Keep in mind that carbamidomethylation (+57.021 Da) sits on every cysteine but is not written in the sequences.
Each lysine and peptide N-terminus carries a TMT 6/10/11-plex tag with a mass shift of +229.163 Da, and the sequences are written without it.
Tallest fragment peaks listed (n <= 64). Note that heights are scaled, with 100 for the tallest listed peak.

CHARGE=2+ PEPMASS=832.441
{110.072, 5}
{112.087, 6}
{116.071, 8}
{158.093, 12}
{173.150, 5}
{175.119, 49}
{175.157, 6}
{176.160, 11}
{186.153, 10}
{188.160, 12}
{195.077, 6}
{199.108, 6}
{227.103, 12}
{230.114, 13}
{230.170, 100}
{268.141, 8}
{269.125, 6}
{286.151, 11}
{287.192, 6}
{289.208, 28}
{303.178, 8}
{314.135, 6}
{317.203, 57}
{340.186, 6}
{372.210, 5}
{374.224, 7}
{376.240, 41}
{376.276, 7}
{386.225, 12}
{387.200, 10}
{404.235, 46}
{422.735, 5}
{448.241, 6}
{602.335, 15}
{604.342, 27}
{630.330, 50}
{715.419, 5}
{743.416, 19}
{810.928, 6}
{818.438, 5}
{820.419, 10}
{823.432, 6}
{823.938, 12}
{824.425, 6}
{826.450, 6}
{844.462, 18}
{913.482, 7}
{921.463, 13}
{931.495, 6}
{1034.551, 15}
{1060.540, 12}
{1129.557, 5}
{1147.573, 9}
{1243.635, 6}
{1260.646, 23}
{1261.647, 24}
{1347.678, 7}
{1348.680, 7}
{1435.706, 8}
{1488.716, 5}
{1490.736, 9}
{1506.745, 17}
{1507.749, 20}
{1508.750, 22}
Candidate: SSPELTSESLTQR (99%)
Monoisotopic mass: 1662.8627 Da; Source protein: Supervillin (Svil, Q8K4L3); Position in protein: 299-311; Order not shown by the fragments: P3-E4
What each peak is: 175.12 is y1 | 303.18 is y2 | 604.34 is y5 | 820.42 is y7 | 921.46 is y8 | 1034.55 is y9 | 1347.68 is y12 | 317.20 is b1 | 404.24 is b2 | 630.33 is b4 | 743.42 is b5 | 844.46 is b6 | 931.50 is b7 | 1060.54 is b8 | 1147.57 is b9 | 1260.65 is b10 | 158.09 is y1-NH3 | 286.15 is y2-NH3 | 387.20 is y3-NH3 | 386.23 is b2-H2O | 826.45 is b6-H2O | 913.48 is b7-H2O | 1129.56 is b9-H2O | 289.21 is a1 | 376.24 is a2 | 602.34 is a4 | 715.42 is a5 | 823.43 is prec-H2O^2+ | 199.11 is internal PE-CO | 227.10 is internal PE | 230.11 is internal TQ | 314.14 is internal SPE | 340.19 is internal PEL | 112.09 is imm. R-NH3 | 230.17 is cleaved tag | 823.94 is prec-H2O^2+ 13C | 1261.65 is b10 13C | 1348.68 is y12 13C

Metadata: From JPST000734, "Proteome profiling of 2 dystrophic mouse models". Sample species: Mus musculus. Recorded for this sample: strain: C57BL/6 background; material: tibialis anterior muscle; health: mixed: healthy and Duchenne muscular dystrophy models; time: 80 weeks of age; multiplexed genotypes: wild type, mdx, mdx52 (3 mice each); fraction: IEF fraction 46. Digestion protease: trypsin. Precursors were fragmented using HCD; instrument: Q Exactive.